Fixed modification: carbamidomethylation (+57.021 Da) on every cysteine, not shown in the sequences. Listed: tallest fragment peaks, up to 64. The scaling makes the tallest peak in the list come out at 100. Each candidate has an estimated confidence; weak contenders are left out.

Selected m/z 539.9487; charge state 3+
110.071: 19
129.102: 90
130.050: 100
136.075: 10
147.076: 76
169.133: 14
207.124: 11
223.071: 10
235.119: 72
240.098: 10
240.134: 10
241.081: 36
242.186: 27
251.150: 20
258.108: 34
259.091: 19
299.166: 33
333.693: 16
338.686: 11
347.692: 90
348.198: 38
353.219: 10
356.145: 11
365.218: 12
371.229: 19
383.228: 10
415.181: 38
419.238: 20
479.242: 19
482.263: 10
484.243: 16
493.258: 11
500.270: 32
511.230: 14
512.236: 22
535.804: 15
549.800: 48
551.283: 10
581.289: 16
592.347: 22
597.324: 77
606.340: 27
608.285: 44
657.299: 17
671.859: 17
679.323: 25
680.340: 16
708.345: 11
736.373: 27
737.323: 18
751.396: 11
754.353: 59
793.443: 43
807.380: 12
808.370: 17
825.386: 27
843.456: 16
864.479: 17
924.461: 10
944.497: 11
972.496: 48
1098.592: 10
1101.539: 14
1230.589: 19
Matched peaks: 147.08 [y1], 657.30 [y5], 754.35 [y6], 825.39 [y7], 924.46 [y8], 242.19 [b2], 371.23 [b3], 500.27 [b4], 597.32 [b5], 299.17 [b5^2+], 347.69 [b6^2+], 793.44 [b7], 864.48 [b8], 1098.59 [b10], 549.80 [b10^2+], 606.34 [b11^2+], 671.86 [b12^2+], 736.37 [b13^2+], 130.05 [y1-NH3], 258.11 [y2-H2O], 259.09 [y2-NH3], 737.32 [y6-NH3], 807.38 [y7-H2O], 808.37 [y7-NH3], 1101.54 [y10-NH3], 1230.59 [y11-NH3], 353.22 [b3-H2O], 482.26 [b4-H2O], 338.69 [b6-H2O^2+], 944.50 [b9-NH3], 207.12 [internal PH-CO], 235.12 [internal PH], 251.15 [internal HL], 356.15 [internal EEP], 365.22 [internal PPVA], 419.24 [internal APHL], 479.24 [internal PHLM], 511.23 [internal HLME], 608.29 [internal PHLME], 110.07 [imm H]
Proposed peptides:
- IKEEPPVAPHLMEQ - 99%
Modifications: none
Matched intensity: 69%
Bonds covered: 12 of 13
Protein's organism: Homo sapiens
Neutral mass: 1616.824 Da

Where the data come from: Organism: Homo sapiens. For these spectra the fragmentation method was HCD.